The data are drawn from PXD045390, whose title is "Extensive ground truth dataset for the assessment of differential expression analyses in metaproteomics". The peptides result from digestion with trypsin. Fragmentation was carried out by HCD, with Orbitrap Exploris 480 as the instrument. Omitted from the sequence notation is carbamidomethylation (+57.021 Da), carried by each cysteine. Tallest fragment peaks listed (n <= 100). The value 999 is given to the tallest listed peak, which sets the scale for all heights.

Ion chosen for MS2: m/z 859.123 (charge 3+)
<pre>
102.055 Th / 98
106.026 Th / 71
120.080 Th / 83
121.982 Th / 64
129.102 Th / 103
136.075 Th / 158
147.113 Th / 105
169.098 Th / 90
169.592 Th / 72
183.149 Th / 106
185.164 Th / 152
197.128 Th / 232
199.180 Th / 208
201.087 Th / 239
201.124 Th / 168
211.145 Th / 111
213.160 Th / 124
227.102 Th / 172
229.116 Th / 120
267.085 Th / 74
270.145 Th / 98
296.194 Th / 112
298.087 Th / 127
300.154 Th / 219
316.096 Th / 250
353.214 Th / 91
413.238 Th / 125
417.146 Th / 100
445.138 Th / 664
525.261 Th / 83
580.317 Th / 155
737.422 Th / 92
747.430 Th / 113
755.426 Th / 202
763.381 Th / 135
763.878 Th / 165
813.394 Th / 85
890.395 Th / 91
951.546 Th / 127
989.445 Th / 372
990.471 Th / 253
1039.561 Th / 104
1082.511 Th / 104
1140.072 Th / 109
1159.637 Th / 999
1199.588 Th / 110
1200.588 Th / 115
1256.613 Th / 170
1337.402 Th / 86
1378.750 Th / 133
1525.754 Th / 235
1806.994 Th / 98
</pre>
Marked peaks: 102.06 = immonium E, 129.10 = y1-H2O, 147.11 = y1, 201.12 = a2, 229.12 = b2, 270.15 = internal PAT, 296.19 = internal VPV, 300.15 = b3, 353.21 = internal VGVP, 413.24 = b4, 737.42 = b8-H2O, 755.43 = b8, 763.38 = y15++, 763.88 = y15++ iso1, 951.55 = b10, 989.45 = y9, 1199.59 = y11, 1200.59 = y11 iso1, 1256.61 = y12, 1525.75 = y15
Suggested sequence: N[+0.9840]LAISVGVPVVPATGPLPEDMAEVAK - 0.85
Modified residues: deamidation on N1
Molecular formula: C115H191N27O37S
Intensity explained: 35%
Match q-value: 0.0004
Residues whose order the peaks leave open: N1-L2, S5-V8, P9-V10, P12-T14, P16-L17, P18-A25